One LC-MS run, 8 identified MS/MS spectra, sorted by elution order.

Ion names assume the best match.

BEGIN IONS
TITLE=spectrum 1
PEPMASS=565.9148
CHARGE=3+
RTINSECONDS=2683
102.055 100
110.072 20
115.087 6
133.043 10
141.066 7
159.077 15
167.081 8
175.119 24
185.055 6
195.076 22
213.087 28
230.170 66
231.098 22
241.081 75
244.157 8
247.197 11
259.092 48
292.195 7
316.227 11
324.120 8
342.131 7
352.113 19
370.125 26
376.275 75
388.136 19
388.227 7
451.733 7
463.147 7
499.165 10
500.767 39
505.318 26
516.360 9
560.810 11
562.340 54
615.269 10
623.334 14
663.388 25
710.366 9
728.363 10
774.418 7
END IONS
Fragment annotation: 102.055 a1 | 141.066 int(TG-H2O) | 159.077 int(TG) | 230.170 whole tag | 231.098 a2 | 241.081 b2-H2O | 244.157 y2-H2O^2 | 259.092 b2 | 370.125 b3-H2O | 376.275 y1 | 388.136 b3 | 499.165 b4-H2O | 505.318 y2 | 562.340 y3 | 663.388 y4 | 774.418 y5-H2O
Interpretation: EEEEEEEETGEK(tmt)
Conf.: 99%
Modifications: a TMT 6/10/11-plex tag on K12; Precursor mass error: +1.0 ppm; Share of listed intensity explained: 65%; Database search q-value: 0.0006; Measured neutral mass: 1694.723 Da

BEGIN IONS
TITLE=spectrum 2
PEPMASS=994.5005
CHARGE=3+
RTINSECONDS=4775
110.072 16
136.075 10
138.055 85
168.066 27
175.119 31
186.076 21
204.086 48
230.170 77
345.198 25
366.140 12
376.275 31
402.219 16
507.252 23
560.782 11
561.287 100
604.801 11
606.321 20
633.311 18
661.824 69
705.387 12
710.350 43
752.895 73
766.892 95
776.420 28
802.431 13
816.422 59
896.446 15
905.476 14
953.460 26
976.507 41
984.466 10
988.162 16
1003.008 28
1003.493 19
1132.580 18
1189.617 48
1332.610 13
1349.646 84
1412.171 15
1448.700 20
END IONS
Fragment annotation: 175.119 y1 | 230.170 whole tag | 345.198 b1 | 507.252 y5 | 561.287 b6^2 | 604.801 b7^2 | 606.321 y6 | 633.311 b8^2 | 661.824 b9^2 | 705.387 y7 | 710.350 b10^2 | 766.892 b11^2 | 776.420 y8 | 816.422 b12^2 | 896.446 b13^2 | 905.476 y9 | 953.460 b15^2 | 976.507 y10 | 988.162 parent-H2O^3 | 1003.008 b16^2 | 1132.580 y12 | 1189.617 y13 | 1332.610 y14-NH3 | 1349.646 y14 | 1448.700 y15
Interpretation: (tmt)-DSC(cam)K(tmt)GDSGGPLVC(cam)GGVAEAVVTSGSR isolated at M+1
Conf.: 99%
Modifications: a TMT 6/10/11-plex tag on the N-terminus, carbamidomethylation on C3, a TMT 6/10/11-plex tag on K4 and carbamidomethylation on C13; Share of listed intensity explained: 70%; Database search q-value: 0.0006; Protein's organism: Canis lupus; Measured neutral mass: 2980.480 Da (M+1 peak)

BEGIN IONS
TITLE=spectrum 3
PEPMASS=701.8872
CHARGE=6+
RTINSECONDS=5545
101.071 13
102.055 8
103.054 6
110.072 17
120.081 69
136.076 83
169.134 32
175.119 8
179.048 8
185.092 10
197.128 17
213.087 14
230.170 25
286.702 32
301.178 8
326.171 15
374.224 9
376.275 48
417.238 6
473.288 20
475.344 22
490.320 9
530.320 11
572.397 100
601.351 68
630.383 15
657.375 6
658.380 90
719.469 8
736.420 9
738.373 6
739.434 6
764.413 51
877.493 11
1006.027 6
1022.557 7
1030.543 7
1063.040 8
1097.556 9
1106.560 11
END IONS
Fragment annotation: 101.071 imm(Q) | 102.055 imm(E) | 120.081 imm(F) | 136.076 imm(Y) | 169.134 int(PV-CO) | 185.092 int(SP) | 197.128 int(PV) | 213.087 int(PD) | 230.170 whole tag | 286.702 y3^2 | 326.171 int(LPD) | 374.224 b2 | 376.275 y1 | 473.288 b3 | 475.344 y2 | 572.397 y3 | 601.351 b4 | 719.469 y4 | 736.420 a5 | 764.413 b5 | 877.493 b6
Interpretation: (tmt)-GSVQYLPDLDDEK(tmt)K(tmt)PEGAQENSPVEAFPVK(tmt) isolated at M+3
Conf.: 85%
Modifications: a TMT 6/10/11-plex tag on the N-terminus, a TMT 6/10/11-plex tag on K13, a TMT 6/10/11-plex tag on K14 and a TMT 6/10/11-plex tag on K30; Share of listed intensity explained: 73%; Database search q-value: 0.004; Protein's organism: Canis lupus; Measured neutral mass: 4205.280 Da (M+3 peak)

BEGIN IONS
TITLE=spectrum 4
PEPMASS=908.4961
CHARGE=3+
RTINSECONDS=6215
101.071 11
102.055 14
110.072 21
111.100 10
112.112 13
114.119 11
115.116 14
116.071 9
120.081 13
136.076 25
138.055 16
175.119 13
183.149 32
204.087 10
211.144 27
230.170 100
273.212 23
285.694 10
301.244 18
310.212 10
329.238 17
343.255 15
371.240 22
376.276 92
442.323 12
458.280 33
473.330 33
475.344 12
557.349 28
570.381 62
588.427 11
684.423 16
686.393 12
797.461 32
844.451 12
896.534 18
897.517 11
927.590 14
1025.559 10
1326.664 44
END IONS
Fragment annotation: 101.071 imm(Q) | 102.055 imm(E) | 183.149 int(PL-CO) | 211.144 int(PL) | 230.170 whole tag | 285.694 y3^2 | 310.212 int(PIV) | 343.255 b1 | 376.276 y1 | 458.280 b2 | 473.330 y2 | 570.381 y3 | 684.423 y4 | 797.461 b5 | 844.451 y5 | 896.534 b6 | 1025.559 b7 | 1326.664 b10
Interpretation: (tmt)-IDPLEVEEGDPIVLQC(cam)NPPK(tmt) isolated at M+3
Conf.: 99%
Modifications: a TMT 6/10/11-plex tag on the N-terminus, carbamidomethylation on C16 and a TMT 6/10/11-plex tag on K20; Share of listed intensity explained: 63%; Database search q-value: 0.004; Measured neutral mass: 2722.466 Da (M+3 peak)

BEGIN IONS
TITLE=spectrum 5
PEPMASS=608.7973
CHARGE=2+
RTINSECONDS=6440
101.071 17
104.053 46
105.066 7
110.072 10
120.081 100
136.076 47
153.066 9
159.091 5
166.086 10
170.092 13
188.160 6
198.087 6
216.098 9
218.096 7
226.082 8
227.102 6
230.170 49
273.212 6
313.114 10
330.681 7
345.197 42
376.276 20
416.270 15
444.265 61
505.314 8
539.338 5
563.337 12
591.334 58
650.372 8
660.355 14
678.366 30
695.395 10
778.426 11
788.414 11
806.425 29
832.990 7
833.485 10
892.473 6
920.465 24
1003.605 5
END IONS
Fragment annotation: 101.071 imm(Q) | 104.053 imm(M) | 120.081 imm(F) | 166.086 y1 | 198.087 int(SQ-H2O) | 216.098 int(SQ) | 230.170 whole tag | 345.197 b1 | 416.270 a2 | 444.265 b2 | 563.337 a3 | 591.334 b3 | 650.372 a4 | 660.355 b4-H2O | 678.366 b4 | 778.426 a5 | 788.414 b5-H2O | 806.425 b5 | 892.473 a6 | 920.465 b6
Interpretation: (tmt)-DVFSQNMF
Conf.: 99%
Modifications: a TMT 6/10/11-plex tag on the N-terminus; Precursor mass error: +0.3 ppm; Share of listed intensity explained: 73%; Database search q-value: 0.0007; Measured neutral mass: 1215.580 Da; Termini: one end was not made by the enzyme

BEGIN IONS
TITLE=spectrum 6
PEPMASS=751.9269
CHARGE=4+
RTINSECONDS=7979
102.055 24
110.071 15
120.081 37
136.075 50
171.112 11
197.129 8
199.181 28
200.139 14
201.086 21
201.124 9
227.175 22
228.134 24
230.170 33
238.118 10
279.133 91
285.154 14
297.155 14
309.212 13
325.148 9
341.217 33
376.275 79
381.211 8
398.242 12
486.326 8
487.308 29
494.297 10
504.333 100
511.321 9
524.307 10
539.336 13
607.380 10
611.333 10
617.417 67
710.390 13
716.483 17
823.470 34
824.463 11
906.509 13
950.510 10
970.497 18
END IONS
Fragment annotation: 102.055 imm(E) | 110.071 imm(H) | 171.112 int(LG) | 199.181 a2 | 200.139 int(LN-CO) | 201.086 int(AE) | 227.175 b2 | 228.134 int(LN) | 230.170 whole tag | 285.154 int(NLG) | 309.212 y3^2 | 341.217 b3 | 376.275 y1 | 398.242 int(LNLG) | 486.326 y2-H2O | 487.308 y2-NH3 | 494.297 b5-NH3 | 504.333 y2 | 511.321 b5 | 607.380 b6-NH3 | 617.417 y3 | 716.483 y4
Interpretation: LLNLGLITESQAHILEDEVAEVLQK(tmt)
Conf.: 90%
Modifications: a TMT 6/10/11-plex tag on K25; Precursor mass error: +3.0 ppm; Share of listed intensity explained: 62%; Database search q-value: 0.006; Measured neutral mass: 3003.678 Da

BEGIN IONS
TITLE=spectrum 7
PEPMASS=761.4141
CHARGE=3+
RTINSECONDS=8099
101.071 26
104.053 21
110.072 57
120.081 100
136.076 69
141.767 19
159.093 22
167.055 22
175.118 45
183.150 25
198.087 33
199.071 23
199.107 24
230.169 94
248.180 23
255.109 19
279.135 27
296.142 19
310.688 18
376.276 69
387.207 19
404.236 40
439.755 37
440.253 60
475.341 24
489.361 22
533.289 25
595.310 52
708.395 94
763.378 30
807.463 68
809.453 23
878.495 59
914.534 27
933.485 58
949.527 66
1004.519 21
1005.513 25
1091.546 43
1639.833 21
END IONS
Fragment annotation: 101.071 imm(Q) | 104.053 imm(M) | 120.081 imm(F) | 175.118 y1 | 230.169 whole tag | 533.289 y4 | 595.310 b3 | 708.395 b4 | 763.378 y6 | 807.463 b5 | 878.495 b6 | 933.485 y8 | 949.527 b7 | 1004.519 y9 | 1005.513 y9 13C | 1091.546 y10
Interpretation: (tmt)-FSMLVAAIQSAGLTEMLNR isolated at M+1
Conf.: 99%
Modifications: a TMT 6/10/11-plex tag on the N-terminus; Share of listed intensity explained: 53%; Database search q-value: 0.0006; Measured neutral mass: 2281.220 Da (M+1 peak)

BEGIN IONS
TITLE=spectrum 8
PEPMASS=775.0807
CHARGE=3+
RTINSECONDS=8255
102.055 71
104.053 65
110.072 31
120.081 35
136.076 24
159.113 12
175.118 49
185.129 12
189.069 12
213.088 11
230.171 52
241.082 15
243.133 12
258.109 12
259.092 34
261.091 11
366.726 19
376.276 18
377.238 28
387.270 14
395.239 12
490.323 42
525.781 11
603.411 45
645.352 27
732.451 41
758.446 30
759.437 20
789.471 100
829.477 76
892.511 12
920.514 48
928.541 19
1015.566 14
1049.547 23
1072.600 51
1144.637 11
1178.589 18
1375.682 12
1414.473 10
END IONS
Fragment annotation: 102.055 imm(E) | 104.053 imm(M) | 120.081 imm(F) | 175.118 y1 | 185.129 int(AL) | 189.069 int(GM) | 230.171 whole tag | 241.082 int(EE-H2O) | 243.133 int(IE) | 258.109 int(EAG) | 259.092 int(EE) | 261.091 int(ME) | 377.238 b1 | 387.270 y3 | 490.323 b2 | 603.411 b3 | 645.352 y5 | 732.451 b4 | 758.446 y6 | 789.471 b5 | 829.477 y7 | 892.511 a6 | 920.514 b6 | 928.541 y8 | 1015.566 y9 | 1049.547 b7 | 1072.600 y10 | 1178.589 b8 | 1375.682 b11-H2O
Interpretation: (tmt)-FIIEGMEEAGSVALEELVR isolated at M+2
Conf.: 99%
Modifications: a TMT 6/10/11-plex tag on the N-terminus; Share of listed intensity explained: 85%; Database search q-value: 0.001; Protein's organism: Canis lupus; Measured neutral mass: 2322.220 Da (M+2 peak)

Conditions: The sample was sourced from Canis lupus familiaris. CSF proteins (35 µg) reduced, alkylated, acetone-precipitated, trypsin-digested, TMT sixplex labelled with pooled internal standard; nanoLC on 50 cm PepMap C18, 120 min gradient, Q Exactive Plus positive mode DDA Top8 with HCD. Conditions of this sample: material: cerebrospinal fluid. Enzymatic digestion was performed using trypsin. Instrument used: Q Exactive Plus.